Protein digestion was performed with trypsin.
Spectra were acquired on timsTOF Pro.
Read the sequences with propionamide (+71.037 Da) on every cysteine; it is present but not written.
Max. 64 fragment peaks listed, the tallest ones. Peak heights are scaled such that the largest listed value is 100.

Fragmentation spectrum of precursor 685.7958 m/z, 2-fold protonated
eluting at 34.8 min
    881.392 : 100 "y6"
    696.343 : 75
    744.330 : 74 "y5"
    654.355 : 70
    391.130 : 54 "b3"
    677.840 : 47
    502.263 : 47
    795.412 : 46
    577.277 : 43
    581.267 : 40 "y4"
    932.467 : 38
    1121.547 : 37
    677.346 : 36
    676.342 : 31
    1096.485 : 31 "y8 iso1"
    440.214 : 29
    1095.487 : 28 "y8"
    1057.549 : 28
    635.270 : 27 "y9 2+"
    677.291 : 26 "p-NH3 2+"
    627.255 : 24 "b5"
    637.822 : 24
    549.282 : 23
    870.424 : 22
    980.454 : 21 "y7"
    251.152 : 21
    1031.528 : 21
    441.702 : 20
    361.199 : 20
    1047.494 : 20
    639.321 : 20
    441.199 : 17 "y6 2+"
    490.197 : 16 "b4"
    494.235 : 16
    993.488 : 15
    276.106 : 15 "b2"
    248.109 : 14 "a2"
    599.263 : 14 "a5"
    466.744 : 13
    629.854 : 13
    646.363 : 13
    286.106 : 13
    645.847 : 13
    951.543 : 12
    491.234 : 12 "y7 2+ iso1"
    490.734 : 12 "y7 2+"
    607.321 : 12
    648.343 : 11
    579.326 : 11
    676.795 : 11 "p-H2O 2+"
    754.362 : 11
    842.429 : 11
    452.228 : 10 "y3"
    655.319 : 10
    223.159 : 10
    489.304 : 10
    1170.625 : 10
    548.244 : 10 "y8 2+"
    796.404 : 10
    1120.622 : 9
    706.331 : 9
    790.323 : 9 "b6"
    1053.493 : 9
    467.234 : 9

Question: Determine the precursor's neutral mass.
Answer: It comes to 1369.577 Da, via (m/z − 1.00728) × 2.

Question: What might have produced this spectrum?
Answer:
- TCDVHYENYR (almost certain, 99%)